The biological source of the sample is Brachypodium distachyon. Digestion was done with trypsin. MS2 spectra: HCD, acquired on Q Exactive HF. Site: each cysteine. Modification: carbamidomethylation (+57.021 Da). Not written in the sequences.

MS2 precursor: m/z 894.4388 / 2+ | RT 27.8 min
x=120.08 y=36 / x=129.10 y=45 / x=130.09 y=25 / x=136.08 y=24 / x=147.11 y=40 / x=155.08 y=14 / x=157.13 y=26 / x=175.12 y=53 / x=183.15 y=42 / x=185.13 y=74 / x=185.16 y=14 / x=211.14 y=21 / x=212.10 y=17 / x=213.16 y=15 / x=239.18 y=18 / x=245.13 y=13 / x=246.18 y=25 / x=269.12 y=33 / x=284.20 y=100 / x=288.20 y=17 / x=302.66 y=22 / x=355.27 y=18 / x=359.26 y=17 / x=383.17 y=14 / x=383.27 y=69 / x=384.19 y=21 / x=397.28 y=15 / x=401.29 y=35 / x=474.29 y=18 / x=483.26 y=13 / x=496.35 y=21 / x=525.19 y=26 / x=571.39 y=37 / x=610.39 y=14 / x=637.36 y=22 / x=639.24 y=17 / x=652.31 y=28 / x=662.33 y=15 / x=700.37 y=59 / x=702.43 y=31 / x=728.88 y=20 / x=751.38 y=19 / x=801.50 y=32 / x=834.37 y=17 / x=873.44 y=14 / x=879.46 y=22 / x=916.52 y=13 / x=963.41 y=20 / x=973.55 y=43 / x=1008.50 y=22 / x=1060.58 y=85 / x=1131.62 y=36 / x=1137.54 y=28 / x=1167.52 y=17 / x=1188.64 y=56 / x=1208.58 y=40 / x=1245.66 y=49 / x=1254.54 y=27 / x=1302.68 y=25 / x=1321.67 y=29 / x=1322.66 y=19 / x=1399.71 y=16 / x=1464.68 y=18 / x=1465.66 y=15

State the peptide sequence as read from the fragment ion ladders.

Precursor record: m/z 894.4388 | charge 2+ | neutral mass 1786.863 Da.

y-ion series, C-terminus onward, starting at 19.018 (water plus a proton):
y1 175.12: +156.10 = R
y2 288.20: +113.08 = L/I
y3 401.29: +113.09 = L/I
y5 571.39: +170.10 = a gap that fits A + V, or G + L/I (order open)
y6 702.43: +131.04 = M
y7 801.50: +99.07 = V
y8 916.52: +115.02 = D
y9 973.55: +57.03 = G
y10 1060.58: +87.03 = S
y11 1131.62: +71.04 = A
y12 1188.64: +57.02 = G
y13 1245.66: +57.02 = G
y14 1302.68: +57.02 = G
From the last y ion up to MH+: 485.19 = unidentified residues

So far the sequence reads [485.19 Da]GGGASGDVM[170.10 Da]LLR, with masses in place of the unread parts. Leu and Ile weigh the same, so both are written L.

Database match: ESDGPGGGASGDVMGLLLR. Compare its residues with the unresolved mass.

485.19: ESDGP, 485.176 by calculation
170.10: GL, 170.106 by calculation
Whole peptide: calculated 1786.852 Da, measured 1786.863.

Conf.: firm
What each peak is: 175.12 = y1+; 288.20 = y2+; 401.29 = y3+; 571.39 = y5+; 702.43 = y6+; 801.50 = y7+; 916.52 = y8+; 973.55 = y9+; 1060.58 = y10+; 1131.62 = y11+; 1188.64 = y12+; 1245.66 = y13+; 1302.68 = y14+; 700.37 = y15++; 728.88 = y16++; 525.19 = b6-H2O+; 639.24 = b8-H2O+; 212.10 = int(GPG); 269.12 = int(GPGG); 284.20 = int(GLL); 397.28 = int(GLLL)